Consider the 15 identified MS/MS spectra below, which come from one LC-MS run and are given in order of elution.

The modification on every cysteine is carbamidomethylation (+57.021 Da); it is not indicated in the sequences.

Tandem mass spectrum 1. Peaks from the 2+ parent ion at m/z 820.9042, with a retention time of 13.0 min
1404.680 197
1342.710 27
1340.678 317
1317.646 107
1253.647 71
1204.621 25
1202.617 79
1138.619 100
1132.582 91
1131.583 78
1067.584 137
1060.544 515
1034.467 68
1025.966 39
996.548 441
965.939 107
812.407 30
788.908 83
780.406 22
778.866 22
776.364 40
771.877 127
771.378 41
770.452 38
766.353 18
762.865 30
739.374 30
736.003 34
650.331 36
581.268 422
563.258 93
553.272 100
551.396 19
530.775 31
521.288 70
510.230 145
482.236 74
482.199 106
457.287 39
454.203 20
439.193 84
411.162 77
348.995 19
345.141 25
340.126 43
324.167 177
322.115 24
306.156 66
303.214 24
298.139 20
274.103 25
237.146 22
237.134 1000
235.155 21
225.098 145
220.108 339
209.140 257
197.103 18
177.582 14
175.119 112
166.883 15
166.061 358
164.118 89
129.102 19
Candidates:
- VHSDAAPEAIEAM[+15.9949]KR, very strong, 99%
Calculated monoisotopic mass: 1639.7988 Da
Intensity explained: 77%
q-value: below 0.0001
Annotation: 175.119 -> y1, 197.103 -> internal-HS-CO, 209.140 -> a2, 225.098 -> internal-HS, 237.134 -> b2, 274.103 -> internal-SDA, 298.139 -> internal-APE, 303.214 -> y2, 306.156 -> b3-H2O, 322.115 -> internal-HSD-H2O, 324.167 -> b3, 340.126 -> internal-HSD, 345.141 -> internal-SDAA, 411.162 -> internal-HSDA, 439.193 -> b4, 457.287 -> y4-CH4SO, 482.236 -> a5, 510.230 -> b5, 521.288 -> y4, 530.775 -> y9^2, 553.272 -> a6, 563.258 -> b6-H2O, 581.268 -> b6, 650.331 -> y5, 739.374 -> y14-CH4SO^2, 762.865 -> y14-NH3^2, 770.452 -> y7-CH4SO, 771.378 -> y14^2, 788.908 -> precursor-CH4SO^2, 996.548 -> y9-CH4SO, 1060.544 -> y9, 1067.584 -> y10-CH4SO, 1131.583 -> y10, 1132.582 -> y10 isotope, 1138.619 -> y11-CH4SO, 1202.617 -> y11, 1253.647 -> y12-CH4SO, 1317.646 -> y12, 1340.678 -> y13-CH4SO, 1404.680 -> y13

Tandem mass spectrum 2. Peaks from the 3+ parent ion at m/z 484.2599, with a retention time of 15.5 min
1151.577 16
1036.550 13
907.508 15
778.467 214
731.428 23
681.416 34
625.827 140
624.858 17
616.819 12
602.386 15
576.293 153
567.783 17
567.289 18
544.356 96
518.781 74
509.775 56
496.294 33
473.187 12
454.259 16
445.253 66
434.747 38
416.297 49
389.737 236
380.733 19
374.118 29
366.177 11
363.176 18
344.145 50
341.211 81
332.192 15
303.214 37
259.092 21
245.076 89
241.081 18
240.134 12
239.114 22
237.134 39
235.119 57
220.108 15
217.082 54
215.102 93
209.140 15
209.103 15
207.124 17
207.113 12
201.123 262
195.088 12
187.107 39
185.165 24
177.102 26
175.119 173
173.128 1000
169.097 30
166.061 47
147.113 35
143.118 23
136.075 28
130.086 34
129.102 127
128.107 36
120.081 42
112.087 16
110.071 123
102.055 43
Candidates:
- SLVDEEPHQLKR, very strong, 99%
Calculated monoisotopic mass: 1449.7576 Da
Intensity explained: 82%
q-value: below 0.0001
Annotation: 102.055 -> imm. E, 110.071 -> imm. H, 112.087 -> imm. R-NH3, 173.128 -> a2, 175.119 -> y1, 187.107 -> internal-VD-CO, 201.123 -> b2, 207.124 -> internal-PH-CO, 215.102 -> internal-VD, 217.082 -> internal-DE-CO, 235.119 -> internal-PH, 241.081 -> internal-EE-H2O, 245.076 -> internal-DE, 259.092 -> internal-EE, 303.214 -> y2, 341.211 -> y5^2, 344.145 -> internal-VDE, 363.176 -> internal-PHQ, 374.118 -> internal-DEE, 389.737 -> y6^2, 416.297 -> y3, 445.253 -> y7-H2O^2, 454.259 -> y7^2, 473.187 -> internal-VDEE, 509.775 -> y8-H2O^2, 518.781 -> y8^2, 544.356 -> y4, 567.289 -> y9-H2O^2, 567.783 -> y9-NH3^2, 576.293 -> y9^2, 616.819 -> y10-H2O^2, 625.827 -> y10^2, 681.416 -> y5, 778.467 -> y6, 907.508 -> y7, 1036.550 -> y8, 1151.577 -> y9

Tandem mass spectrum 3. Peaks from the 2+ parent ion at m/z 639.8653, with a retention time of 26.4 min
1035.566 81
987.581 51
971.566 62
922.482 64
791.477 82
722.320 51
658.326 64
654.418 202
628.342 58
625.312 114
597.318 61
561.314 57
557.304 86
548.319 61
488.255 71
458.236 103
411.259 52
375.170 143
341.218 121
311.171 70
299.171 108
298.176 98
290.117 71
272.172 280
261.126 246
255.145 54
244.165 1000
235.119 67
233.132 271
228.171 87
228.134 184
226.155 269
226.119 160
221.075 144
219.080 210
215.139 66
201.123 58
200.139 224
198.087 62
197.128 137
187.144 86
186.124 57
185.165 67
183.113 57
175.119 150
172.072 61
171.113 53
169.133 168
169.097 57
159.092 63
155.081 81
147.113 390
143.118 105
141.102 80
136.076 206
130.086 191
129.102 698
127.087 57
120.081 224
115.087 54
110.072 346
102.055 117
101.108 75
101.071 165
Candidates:
- M[+15.9949]LNIHPSLLPK, very strong, 99%
Calculated monoisotopic mass: 1277.7166 Da
Intensity explained: 54%
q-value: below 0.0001
Annotation: 101.108 -> imm. K, 110.072 -> imm. H, 129.102 -> y1-H2O, 130.086 -> y1-NH3, 147.113 -> y1, 197.128 -> b2-CH4SO, 226.155 -> y2-H2O, 233.132 -> a2, 244.165 -> y2, 261.126 -> b2, 298.176 -> internal-PSL, 311.171 -> b3-CH4SO, 341.218 -> internal-LNI, 375.170 -> b3, 411.259 -> internal-PSLL, 488.255 -> b4, 561.314 -> b5-CH4SO, 597.318 -> a5, 625.312 -> b5, 654.418 -> y6, 791.477 -> y7, 922.482 -> b8, 971.566 -> b9-CH4SO, 1035.566 -> b9

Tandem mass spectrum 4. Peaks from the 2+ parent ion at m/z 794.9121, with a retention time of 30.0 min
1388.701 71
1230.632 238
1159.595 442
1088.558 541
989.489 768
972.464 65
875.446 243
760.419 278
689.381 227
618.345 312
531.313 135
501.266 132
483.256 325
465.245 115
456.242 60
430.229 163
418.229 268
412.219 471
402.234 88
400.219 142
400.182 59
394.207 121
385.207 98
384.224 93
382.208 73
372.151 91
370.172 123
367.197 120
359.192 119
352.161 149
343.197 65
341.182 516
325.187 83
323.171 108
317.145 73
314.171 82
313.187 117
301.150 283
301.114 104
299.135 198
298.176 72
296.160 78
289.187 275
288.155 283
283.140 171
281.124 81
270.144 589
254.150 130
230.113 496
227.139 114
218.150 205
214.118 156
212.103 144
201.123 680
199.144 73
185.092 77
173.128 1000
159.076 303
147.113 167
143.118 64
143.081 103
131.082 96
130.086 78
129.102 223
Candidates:
- SLSAAAVNDAASLEAAK, very strong, 99%
Calculated monoisotopic mass: 1587.8104 Da
Intensity explained: 84%
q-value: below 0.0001
Annotation: 129.102 -> y1-H2O, 130.086 -> y1-NH3, 131.082 -> internal-SA-CO, 143.081 -> internal-AA, 147.113 -> y1, 159.076 -> internal-SA, 173.128 -> a2, 201.123 -> b2, 212.103 -> internal-SAA-H2O, 214.118 -> internal-VN, 218.150 -> y2, 230.113 -> internal-SAA, 270.144 -> b3-H2O, 288.155 -> b3, 289.187 -> y3, 296.160 -> internal-LEA-H2O, 301.114 -> internal-NDA, 301.150 -> internal-SAAA, 313.187 -> internal-AAAV, 314.171 -> internal-LEA, 341.182 -> b4-H2O, 343.197 -> internal-LSAA, 359.192 -> b4, 372.151 -> internal-NDAA, 385.207 -> internal-LEAA, 400.182 -> internal-AVND, 400.219 -> y4-H2O, 402.234 -> a5, 412.219 -> b5-H2O, 418.229 -> y4, 430.229 -> b5, 483.256 -> b6-H2O, 501.266 -> b6, 531.313 -> y5, 618.345 -> y6, 689.381 -> y7, 760.419 -> y8, 875.446 -> y9, 972.464 -> y10-NH3, 989.489 -> y10, 1088.558 -> y11, 1159.595 -> y12, 1230.632 -> y13, 1388.701 -> y15

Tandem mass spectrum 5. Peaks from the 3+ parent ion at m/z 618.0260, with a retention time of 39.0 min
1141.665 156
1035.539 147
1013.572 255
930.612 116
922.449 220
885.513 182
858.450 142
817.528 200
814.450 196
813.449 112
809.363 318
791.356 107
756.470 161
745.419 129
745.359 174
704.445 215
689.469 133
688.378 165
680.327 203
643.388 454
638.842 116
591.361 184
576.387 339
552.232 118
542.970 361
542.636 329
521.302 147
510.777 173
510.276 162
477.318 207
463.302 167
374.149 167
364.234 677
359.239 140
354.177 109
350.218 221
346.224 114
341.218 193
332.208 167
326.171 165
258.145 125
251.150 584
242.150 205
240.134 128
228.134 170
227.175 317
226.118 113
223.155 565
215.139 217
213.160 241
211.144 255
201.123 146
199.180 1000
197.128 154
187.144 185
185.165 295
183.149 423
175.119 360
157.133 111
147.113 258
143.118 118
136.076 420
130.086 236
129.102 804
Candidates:
- IIHIVIQLIEKEM[+15.9949]EK, very strong, 99%
Calculated monoisotopic mass: 1851.0540 Da
Intensity explained: 48%
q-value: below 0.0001
Annotation: 129.102 -> y1-H2O, 130.086 -> y1-NH3, 147.113 -> y1, 199.180 -> a2, 227.175 -> b2, 258.145 -> y2-H2O, 341.218 -> internal-VIQ, 346.224 -> b3-H2O, 350.218 -> internal-HIV, 364.234 -> b3, 463.302 -> internal-IHIV, 477.318 -> b4, 542.636 -> y13^3, 542.970 -> y13^3 isotope, 552.232 -> y4, 576.387 -> b5, 638.842 -> y10^2, 680.327 -> y5, 688.378 -> y11^2, 689.469 -> b6, 791.356 -> y6-H2O, 809.363 -> y6, 813.449 -> y13^2, 817.528 -> b7, 858.450 -> y7-CH4SO, 922.449 -> y7, 930.612 -> b8, 1035.539 -> y8

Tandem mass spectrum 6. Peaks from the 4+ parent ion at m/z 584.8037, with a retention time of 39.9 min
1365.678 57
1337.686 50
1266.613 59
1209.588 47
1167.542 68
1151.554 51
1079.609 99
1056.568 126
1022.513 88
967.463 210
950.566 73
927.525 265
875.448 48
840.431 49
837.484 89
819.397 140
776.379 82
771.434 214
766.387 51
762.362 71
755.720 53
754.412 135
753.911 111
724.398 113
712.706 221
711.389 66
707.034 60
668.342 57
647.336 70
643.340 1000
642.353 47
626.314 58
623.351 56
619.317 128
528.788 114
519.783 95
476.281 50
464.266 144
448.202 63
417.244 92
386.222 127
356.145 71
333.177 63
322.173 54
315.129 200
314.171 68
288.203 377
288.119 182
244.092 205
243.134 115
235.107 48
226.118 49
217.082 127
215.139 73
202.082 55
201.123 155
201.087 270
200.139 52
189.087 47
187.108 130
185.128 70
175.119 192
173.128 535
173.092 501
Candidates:
- AESLRFDFSNLEGVKPEELR, very strong, 99%
Calculated monoisotopic mass: 2335.1808 Da
Intensity explained: 59%
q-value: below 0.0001
Annotation: 173.092 -> a2, 175.119 -> y1, 189.087 -> internal-ES-CO, 201.087 -> b2, 202.082 -> internal-SN, 215.139 -> internal-LE-CO, 217.082 -> internal-ES, 235.107 -> internal-FS, 243.134 -> internal-LE, 288.119 -> b3, 288.203 -> y2, 322.173 -> y5^2, 356.145 -> internal-PEE, 386.222 -> y6^2, 417.244 -> y3, 464.266 -> y8^2, 519.783 -> y9-H2O^2, 528.788 -> y9^2, 626.314 -> y5-NH3, 642.353 -> y11^2, 643.340 -> y5, 712.706 -> y18^3, 754.412 -> y6-NH3, 755.720 -> y19^3, 771.434 -> y6, 819.397 -> b7, 927.525 -> y8, 1056.568 -> y9, 1167.542 -> b10
Further peaks fit a co-eluting peptide: SLSEALEFIDKADGEK (3+), giving 201.123 -> b2, 333.177 -> y3, 448.202 -> y4, 647.336 -> y6, 762.362 -> y7, 875.448 -> y8, 1022.513 -> y9, 1151.554 -> y10

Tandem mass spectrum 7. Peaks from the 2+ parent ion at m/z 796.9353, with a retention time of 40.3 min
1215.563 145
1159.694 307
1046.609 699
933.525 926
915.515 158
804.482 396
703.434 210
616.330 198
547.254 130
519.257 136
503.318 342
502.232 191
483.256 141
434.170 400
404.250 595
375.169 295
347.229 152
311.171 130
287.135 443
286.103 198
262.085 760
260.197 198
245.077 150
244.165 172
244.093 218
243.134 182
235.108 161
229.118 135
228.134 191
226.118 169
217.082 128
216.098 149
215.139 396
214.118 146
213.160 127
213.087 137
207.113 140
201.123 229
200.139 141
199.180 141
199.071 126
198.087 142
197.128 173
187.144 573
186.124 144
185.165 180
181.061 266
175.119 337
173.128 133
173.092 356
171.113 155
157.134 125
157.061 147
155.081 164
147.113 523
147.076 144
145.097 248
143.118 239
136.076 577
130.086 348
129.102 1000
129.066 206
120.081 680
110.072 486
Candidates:
- TANM[+15.9949]LIETSIVGSLK, very strong, 99%
Calculated monoisotopic mass: 1591.8491 Da
Intensity explained: 46%
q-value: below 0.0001
Annotation: 129.102 -> y1-H2O, 130.086 -> y1-NH3, 145.097 -> a2, 147.113 -> y1, 155.081 -> b2-H2O, 173.092 -> b2, 260.197 -> y2, 287.135 -> b3, 347.229 -> y3, 375.169 -> internal-NM[+15.9949]L, 404.250 -> y4, 434.170 -> b4, 483.256 -> b5-CH4SO, 503.318 -> y5, 519.257 -> a5, 547.254 -> b5, 703.434 -> y7, 804.482 -> y8, 915.515 -> y9-H2O, 933.525 -> y9, 1046.609 -> y10, 1159.694 -> y11

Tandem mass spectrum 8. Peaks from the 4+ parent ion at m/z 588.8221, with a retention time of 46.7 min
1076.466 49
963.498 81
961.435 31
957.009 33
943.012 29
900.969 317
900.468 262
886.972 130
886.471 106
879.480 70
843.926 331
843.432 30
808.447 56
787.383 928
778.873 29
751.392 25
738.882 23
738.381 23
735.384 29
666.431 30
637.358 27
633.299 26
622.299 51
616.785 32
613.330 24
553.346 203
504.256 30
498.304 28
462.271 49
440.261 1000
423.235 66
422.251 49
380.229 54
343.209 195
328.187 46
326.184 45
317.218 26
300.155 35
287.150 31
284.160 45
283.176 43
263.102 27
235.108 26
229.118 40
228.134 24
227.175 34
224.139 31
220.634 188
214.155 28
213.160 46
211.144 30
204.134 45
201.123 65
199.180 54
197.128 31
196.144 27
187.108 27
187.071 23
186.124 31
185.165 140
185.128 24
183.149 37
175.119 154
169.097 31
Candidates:
- FRAEEQAEDRILDILLPPAR, very strong, 99%
Calculated monoisotopic mass: 2351.2597 Da
Intensity explained: 74%
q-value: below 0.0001
Annotation: 169.097 -> internal-PA, 175.119 -> y1, 183.149 -> internal-LP-CO, 199.180 -> internal-IL-CO, 201.123 -> internal-LD-CO, 211.144 -> internal-LP, 220.634 -> y4^2, 227.175 -> internal-IL, 229.118 -> internal-LD, 287.150 -> b2-NH3, 326.184 -> y3-NH3, 343.209 -> y3, 422.251 -> y4-H2O, 423.235 -> y4-NH3, 440.261 -> y4, 498.304 -> internal-DRIL, 504.256 -> b4, 553.346 -> y5, 616.785 -> b10^2, 633.299 -> b5, 666.431 -> y6, 778.873 -> b13-NH3^2, 787.383 -> b13^2, 843.926 -> b14^2, 900.468 -> b15^2, 900.969 -> b15^2 isotope, 957.009 -> b16^2, 961.435 -> b8, 1076.466 -> b9

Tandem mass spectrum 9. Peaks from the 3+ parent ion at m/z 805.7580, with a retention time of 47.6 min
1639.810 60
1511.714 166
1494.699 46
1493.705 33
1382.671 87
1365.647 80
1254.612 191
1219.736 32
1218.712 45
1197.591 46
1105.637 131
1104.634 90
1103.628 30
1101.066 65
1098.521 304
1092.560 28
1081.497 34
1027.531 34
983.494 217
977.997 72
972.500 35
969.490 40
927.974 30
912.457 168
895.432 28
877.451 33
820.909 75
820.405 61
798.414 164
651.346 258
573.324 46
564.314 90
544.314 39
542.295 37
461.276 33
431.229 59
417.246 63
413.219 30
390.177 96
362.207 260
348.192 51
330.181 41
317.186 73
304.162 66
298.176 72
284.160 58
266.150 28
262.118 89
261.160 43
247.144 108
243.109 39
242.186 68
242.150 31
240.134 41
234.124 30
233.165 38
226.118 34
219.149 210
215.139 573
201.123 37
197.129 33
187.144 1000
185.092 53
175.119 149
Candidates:
- TLFVTTLKEQGVDANFSFIER, very strong, 99%
Calculated monoisotopic mass: 2414.2482 Da
Intensity explained: 82%
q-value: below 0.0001
Annotation: 175.119 -> y1, 187.144 -> a2, 197.129 -> b2-H2O, 201.123 -> internal-VT, 215.139 -> b2, 219.149 -> internal-FV-CO, 233.165 -> internal-LF-CO, 234.124 -> internal-NF-CO, 242.186 -> internal-LK, 247.144 -> internal-FV, 261.160 -> internal-LF, 262.118 -> internal-NF, 304.162 -> y2, 330.181 -> internal-FVT-H2O, 348.192 -> internal-FVT, 362.207 -> b3, 417.246 -> y3, 461.276 -> b4, 544.314 -> b5-H2O, 564.314 -> y4, 651.346 -> y5, 798.414 -> y6, 820.405 -> y14^2, 820.909 -> y14^2 isotope, 895.432 -> y7-NH3, 912.457 -> y7, 969.490 -> y17-NH3^2, 977.997 -> y17^2, 983.494 -> y8, 1027.531 -> y18^2, 1081.497 -> y9-NH3, 1092.560 -> y19-NH3^2, 1098.521 -> y9, 1101.066 -> y19^2, 1197.591 -> y10, 1254.612 -> y11, 1365.647 -> y12-NH3, 1382.671 -> y12, 1493.705 -> y13-H2O, 1494.699 -> y13-H2O isotope, 1511.714 -> y13, 1639.810 -> y14

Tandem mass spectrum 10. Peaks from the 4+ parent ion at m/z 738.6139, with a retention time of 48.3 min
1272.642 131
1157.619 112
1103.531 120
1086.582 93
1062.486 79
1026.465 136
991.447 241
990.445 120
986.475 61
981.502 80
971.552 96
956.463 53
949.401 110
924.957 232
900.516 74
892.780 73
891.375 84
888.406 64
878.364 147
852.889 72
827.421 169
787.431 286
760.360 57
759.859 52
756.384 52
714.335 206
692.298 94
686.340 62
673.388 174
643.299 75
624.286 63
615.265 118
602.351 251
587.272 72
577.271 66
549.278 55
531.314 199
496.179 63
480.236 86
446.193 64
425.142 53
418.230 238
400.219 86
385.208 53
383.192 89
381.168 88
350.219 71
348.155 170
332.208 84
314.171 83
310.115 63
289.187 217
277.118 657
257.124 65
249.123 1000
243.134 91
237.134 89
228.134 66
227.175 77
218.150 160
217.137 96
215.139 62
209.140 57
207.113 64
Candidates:
- FEAYGWHVIPAVDGHDADAINAAIEAAK, very strong, 99%
Calculated monoisotopic mass: 2950.4250 Da
Intensity explained: 72%
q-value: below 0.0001
Annotation: 209.140 -> internal-HV-CO, 215.139 -> internal-IE-CO, 218.150 -> y2, 228.134 -> internal-IN, 237.134 -> internal-HV, 243.134 -> internal-IE, 249.123 -> a2, 257.124 -> internal-NAA, 277.118 -> b2, 289.187 -> y3, 310.115 -> internal-DGH, 314.171 -> internal-AIE, 348.155 -> b3, 350.219 -> internal-HVI, 381.168 -> internal-GWH, 383.192 -> internal-PAVD, 385.208 -> internal-AAIE, 400.219 -> y4-H2O, 418.230 -> y4, 425.142 -> internal-DGHD, 446.193 -> b7^2, 480.236 -> internal-GWHV, 531.314 -> y5, 577.271 -> internal-PAVDGH, 602.351 -> y6, 673.388 -> y7, 760.360 -> b21^3, 787.431 -> y8, 891.375 -> b7, 900.516 -> y9, 924.957 -> y19^2, 971.552 -> y10, 981.502 -> y20^2, 990.445 -> b8, 1026.465 -> b19^2, 1086.582 -> y11, 1103.531 -> b9, 1157.619 -> y12, 1272.642 -> y13

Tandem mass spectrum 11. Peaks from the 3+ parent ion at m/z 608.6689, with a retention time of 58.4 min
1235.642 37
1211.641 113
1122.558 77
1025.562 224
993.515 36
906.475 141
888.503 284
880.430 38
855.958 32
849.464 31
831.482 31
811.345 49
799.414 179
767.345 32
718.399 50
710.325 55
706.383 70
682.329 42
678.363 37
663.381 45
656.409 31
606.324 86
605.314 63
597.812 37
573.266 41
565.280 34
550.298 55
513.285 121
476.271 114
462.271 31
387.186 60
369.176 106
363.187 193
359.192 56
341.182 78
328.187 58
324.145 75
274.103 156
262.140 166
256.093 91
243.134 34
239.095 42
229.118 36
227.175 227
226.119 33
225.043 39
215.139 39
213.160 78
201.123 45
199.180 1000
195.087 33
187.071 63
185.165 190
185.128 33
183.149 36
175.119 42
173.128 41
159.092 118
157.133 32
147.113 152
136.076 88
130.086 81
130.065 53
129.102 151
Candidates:
- LIADSIWHGLLEITDK, very strong, 99%
Calculated monoisotopic mass: 1822.9829 Da
Intensity explained: 71%
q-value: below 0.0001
Annotation: 129.102 -> y1-H2O, 130.086 -> y1-NH3, 147.113 -> y1, 157.133 -> internal-IA-CO, 159.092 -> imm. W, 173.128 -> internal-SI-CO, 185.128 -> internal-IA, 187.071 -> internal-AD, 195.087 -> internal-HG, 199.180 -> a2, 201.123 -> internal-SI, 215.139 -> internal-IT, 227.175 -> b2, 243.134 -> internal-LE, 256.093 -> internal-ADS-H2O, 262.140 -> y2, 274.103 -> internal-ADS, 324.145 -> internal-WH, 363.187 -> y3, 387.186 -> internal-IADS, 476.271 -> y4, 513.285 -> y9^2, 597.812 -> y10-NH3^2, 605.314 -> y5, 606.324 -> y10^2, 706.383 -> y12^2, 718.399 -> y6, 799.414 -> y14^2, 831.482 -> y7, 855.958 -> y15^2, 888.503 -> y8, 993.515 -> b9, 1025.562 -> y9, 1211.641 -> y10

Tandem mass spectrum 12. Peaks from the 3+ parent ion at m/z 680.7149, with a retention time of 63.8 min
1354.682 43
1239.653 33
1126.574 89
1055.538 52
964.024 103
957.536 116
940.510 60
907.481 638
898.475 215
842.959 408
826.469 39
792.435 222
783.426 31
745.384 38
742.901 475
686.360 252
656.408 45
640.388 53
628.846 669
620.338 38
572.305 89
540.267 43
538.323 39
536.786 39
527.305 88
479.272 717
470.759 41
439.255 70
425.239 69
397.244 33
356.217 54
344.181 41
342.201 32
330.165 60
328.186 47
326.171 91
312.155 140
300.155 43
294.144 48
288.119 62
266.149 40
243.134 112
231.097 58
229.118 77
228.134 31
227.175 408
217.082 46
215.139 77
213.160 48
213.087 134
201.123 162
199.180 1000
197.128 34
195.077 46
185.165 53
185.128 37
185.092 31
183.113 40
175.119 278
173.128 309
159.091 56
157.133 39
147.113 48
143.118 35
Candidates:
- LLETVLDLADNWLNVRR, very strong, 99%
Calculated monoisotopic mass: 2039.1164 Da
Intensity explained: 93%
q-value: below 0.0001
Annotation: 157.133 -> internal-LA-CO, 159.091 -> imm. W, 173.128 -> internal-TV-CO, 175.119 -> y1, 183.113 -> internal-TV-H2O, 185.128 -> internal-LA, 185.165 -> internal-VL-CO, 199.180 -> a2, 201.123 -> internal-TV, 213.087 -> internal-ET-H2O, 213.160 -> internal-VL, 215.139 -> internal-LE-CO, 227.175 -> b2, 228.134 -> internal-LN, 229.118 -> internal-LD, 231.097 -> internal-ET, 243.134 -> internal-LE, 300.155 -> internal-DLA, 312.155 -> internal-ETV-H2O, 326.171 -> internal-LET-H2O, 328.186 -> internal-VLD, 330.165 -> internal-ETV, 342.201 -> internal-LDL, 344.181 -> internal-LET, 356.217 -> b3, 439.255 -> b4-H2O, 470.759 -> y7-NH3^2, 479.272 -> y7^2, 527.305 -> y4-NH3, 536.786 -> y8^2, 538.323 -> b5-H2O, 572.305 -> y9^2, 620.338 -> y10-NH3^2, 628.846 -> y10^2, 640.388 -> y5-NH3, 686.360 -> y11^2, 742.901 -> y12^2, 783.426 -> y13-H2O^2, 792.435 -> y13^2, 826.469 -> y6-NH3, 842.959 -> y14^2, 898.475 -> y15-H2O^2, 907.481 -> y15^2, 940.510 -> y7-NH3, 957.536 -> y7, 964.024 -> y16^2, 1055.538 -> y8-NH3, 1126.574 -> y9-NH3, 1239.653 -> y10-NH3, 1354.682 -> y11-NH3

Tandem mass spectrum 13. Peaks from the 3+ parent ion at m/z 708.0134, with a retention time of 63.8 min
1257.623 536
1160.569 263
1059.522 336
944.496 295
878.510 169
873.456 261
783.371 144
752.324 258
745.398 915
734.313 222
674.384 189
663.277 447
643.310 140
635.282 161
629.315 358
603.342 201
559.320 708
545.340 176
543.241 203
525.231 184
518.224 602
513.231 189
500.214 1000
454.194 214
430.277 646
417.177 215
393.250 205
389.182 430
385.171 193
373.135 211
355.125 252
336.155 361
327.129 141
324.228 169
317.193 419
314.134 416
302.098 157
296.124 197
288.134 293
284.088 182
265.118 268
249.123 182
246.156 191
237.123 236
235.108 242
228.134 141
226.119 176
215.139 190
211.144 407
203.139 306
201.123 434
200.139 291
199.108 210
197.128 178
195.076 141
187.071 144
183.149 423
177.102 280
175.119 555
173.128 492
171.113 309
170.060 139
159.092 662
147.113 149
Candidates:
- [-17.0265]-QTGFTYALPTDAQWEIAAR, very strong, 99%
Calculated monoisotopic mass: 2121.0167 Da
Intensity explained: 68%
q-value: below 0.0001
Annotation: 159.092 -> imm. W, 171.113 -> internal-PT-CO, 175.119 -> y1, 183.149 -> internal-LP-CO, 187.071 -> internal-DA, 195.076 -> b2-H2O, 199.108 -> internal-PT, 211.144 -> internal-LP, 235.108 -> internal-YA, 237.123 -> internal-TY-CO, 246.156 -> y2, 249.123 -> internal-FT, 265.118 -> internal-TY, 296.124 -> internal-PTD-H2O, 314.134 -> internal-PTD, 317.193 -> y3, 336.155 -> internal-TYA, 385.171 -> internal-PTDA, 389.182 -> a4, 417.177 -> b4, 430.277 -> y4, 500.214 -> b5-H2O, 513.231 -> internal-PTDAQ, 518.224 -> b5, 559.320 -> y5, 629.315 -> y11^2, 663.277 -> b6-H2O, 734.313 -> b7-H2O, 745.398 -> y6, 752.324 -> b7, 873.456 -> y7, 944.496 -> y8, 1059.522 -> y9, 1160.569 -> y10, 1257.623 -> y11

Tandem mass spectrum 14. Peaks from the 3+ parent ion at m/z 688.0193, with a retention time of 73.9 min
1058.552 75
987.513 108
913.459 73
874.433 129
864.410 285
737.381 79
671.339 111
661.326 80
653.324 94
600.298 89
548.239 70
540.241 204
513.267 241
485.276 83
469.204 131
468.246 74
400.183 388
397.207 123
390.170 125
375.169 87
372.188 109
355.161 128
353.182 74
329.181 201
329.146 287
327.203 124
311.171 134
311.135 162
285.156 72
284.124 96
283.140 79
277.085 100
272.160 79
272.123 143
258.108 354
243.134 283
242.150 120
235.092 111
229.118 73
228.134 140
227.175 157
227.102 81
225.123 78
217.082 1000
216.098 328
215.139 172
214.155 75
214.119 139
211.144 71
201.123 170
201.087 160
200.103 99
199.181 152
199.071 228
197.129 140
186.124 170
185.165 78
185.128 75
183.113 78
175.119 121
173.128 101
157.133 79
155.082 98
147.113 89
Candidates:
- GAEAALSALEM[+15.9949]INVLSQIES, strong, 90%
Calculated monoisotopic mass: 2061.0300 Da
Intensity explained: 41%
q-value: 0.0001
Annotation: 217.082 -> y2-H2O, 235.092 -> y2, 258.108 -> b3, 272.123 -> internal-AEA, 272.160 -> internal-ALS, 311.135 -> b4-H2O, 311.171 -> internal-LSQ-H2O, 327.203 -> internal-INV, 329.146 -> b4, 329.181 -> internal-LSQ, 372.188 -> a5, 375.169 -> internal-M[+15.9949]IN, 390.170 -> internal-LEM[+15.9949], 400.183 -> b5, 513.267 -> b6, 600.298 -> b7, 653.324 -> b8-H2O, 671.339 -> b8, 913.459 -> b10

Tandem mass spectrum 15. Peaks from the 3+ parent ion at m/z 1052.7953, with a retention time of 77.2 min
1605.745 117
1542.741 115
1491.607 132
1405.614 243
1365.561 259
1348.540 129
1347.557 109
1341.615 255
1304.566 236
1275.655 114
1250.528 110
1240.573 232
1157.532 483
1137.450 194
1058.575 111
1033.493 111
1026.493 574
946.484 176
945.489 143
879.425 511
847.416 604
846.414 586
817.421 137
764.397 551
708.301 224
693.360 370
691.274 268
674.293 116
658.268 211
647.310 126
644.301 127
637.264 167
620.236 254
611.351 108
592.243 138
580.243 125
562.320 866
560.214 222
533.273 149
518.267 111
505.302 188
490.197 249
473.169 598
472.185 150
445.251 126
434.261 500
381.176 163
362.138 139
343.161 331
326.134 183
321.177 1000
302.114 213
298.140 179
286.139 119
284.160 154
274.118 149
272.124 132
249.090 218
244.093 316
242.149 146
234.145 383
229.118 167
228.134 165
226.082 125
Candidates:
- QDVM[+15.9949]FAGGGEELDWSLTM[+15.9949]MFDAMGALSSK, very strong, 98%
Calculated monoisotopic mass: 3155.3596 Da
Intensity explained: 71%
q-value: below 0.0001
Annotation: 226.082 -> b2-H2O, 229.118 -> internal-LD, 234.145 -> y2, 242.149 -> internal-GAL, 244.093 -> b2, 249.090 -> internal-TM[+15.9949], 274.118 -> internal-WS, 302.114 -> internal-DW, 321.177 -> y3, 326.134 -> b3-NH3, 343.161 -> b3, 362.138 -> internal-DVM[+15.9949], 434.261 -> y4, 472.185 -> b4-H2O, 473.169 -> b4-NH3, 490.197 -> b4, 505.302 -> y5, 562.320 -> y6, 620.236 -> b5-NH3, 637.264 -> b5, 644.301 -> b6-CH4SO, 691.274 -> b6-NH3, 693.360 -> y7, 708.301 -> b6, 764.397 -> y8, 879.425 -> y9, 1026.493 -> y10, 1137.450 -> b11, 1157.532 -> y11, 1240.573 -> y12-CH4SO, 1250.528 -> b12, 1304.566 -> y12, 1341.615 -> y13-CH4SO, 1347.557 -> b13-H2O, 1348.540 -> b13-NH3, 1365.561 -> b13, 1405.614 -> y13, 1605.745 -> y15

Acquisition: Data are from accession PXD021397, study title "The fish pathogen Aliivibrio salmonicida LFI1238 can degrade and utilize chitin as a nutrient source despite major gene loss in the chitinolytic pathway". Sample from Aliivibrio salmonicida LFI1238. Sample conditions: strain: LFI1238; medium: minimal medium with 1% beta-chitin as sole carbon source; time: mid-exponential phase. The digest was prepared with trypsin. Note that the data were acquired on Q Exactive with HCD fragmentation.